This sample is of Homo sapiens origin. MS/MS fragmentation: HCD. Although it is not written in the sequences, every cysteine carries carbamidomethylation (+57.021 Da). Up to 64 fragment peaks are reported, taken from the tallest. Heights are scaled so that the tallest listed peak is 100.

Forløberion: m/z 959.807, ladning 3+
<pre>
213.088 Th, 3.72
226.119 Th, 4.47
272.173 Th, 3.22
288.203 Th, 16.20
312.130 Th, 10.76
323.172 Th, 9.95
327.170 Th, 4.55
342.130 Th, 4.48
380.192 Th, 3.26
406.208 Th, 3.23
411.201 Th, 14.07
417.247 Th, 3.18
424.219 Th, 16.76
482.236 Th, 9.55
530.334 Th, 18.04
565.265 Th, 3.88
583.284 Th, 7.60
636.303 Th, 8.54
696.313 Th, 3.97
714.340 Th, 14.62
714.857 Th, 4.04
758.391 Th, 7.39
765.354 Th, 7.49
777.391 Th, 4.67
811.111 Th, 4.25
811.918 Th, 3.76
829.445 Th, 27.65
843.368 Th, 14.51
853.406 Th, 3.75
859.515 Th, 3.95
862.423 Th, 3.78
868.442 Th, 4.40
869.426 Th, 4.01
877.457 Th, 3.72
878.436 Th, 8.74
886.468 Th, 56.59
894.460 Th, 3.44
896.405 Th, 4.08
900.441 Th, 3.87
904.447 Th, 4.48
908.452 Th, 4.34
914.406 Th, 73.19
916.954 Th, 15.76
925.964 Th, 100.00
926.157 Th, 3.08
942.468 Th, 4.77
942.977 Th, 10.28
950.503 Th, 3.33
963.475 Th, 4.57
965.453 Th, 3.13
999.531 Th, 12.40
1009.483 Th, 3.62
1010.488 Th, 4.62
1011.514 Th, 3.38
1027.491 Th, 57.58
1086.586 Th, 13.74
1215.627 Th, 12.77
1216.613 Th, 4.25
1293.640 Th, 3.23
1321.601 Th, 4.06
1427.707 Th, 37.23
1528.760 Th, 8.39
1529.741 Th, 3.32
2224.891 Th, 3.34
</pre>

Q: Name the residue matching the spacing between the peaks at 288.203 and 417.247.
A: gap=129.044; residue=glutamate (E); residue mass=129.043

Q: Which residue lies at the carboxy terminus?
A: Arginine, symbol R.

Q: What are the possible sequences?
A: SSHVATMEALPPQTPDESLGPSDLELR
Conf.: 99%

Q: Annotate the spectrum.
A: y_17++ (925.964), b_9 (914.406), b_10 (1027.491), y_8 (886.468), y_13 (1427.707), y_7 (829.445), y_4 (530.334), int(PPQT) (424.219), y_2 (288.203), y_17-H2O++ (916.954), b_8 (843.368), b_4 (411.201), y_10 (1086.586), y_11 (1215.627), b_3 (312.130), int(PPQ) (323.172), b_5 (482.236), int(PPQTPD) (636.303), y_14 (1528.760), b_6 (583.284), int(PQT) (327.170), int(PDE) (342.130), int(PQ) (226.119), b_17++ (896.405), b_7-H2O (696.313), int(PD) (213.088), b_10-H2O (1009.483), b_15-H2O (1529.741), y_3 (417.247)

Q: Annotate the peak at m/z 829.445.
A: What appears at m/z 829.445 is y_7, namely the last 7 residues (PSDLELR), charge 1+.

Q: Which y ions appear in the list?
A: y2, y3, y4, y7, y8, y10, y11, y13, y14 and y17.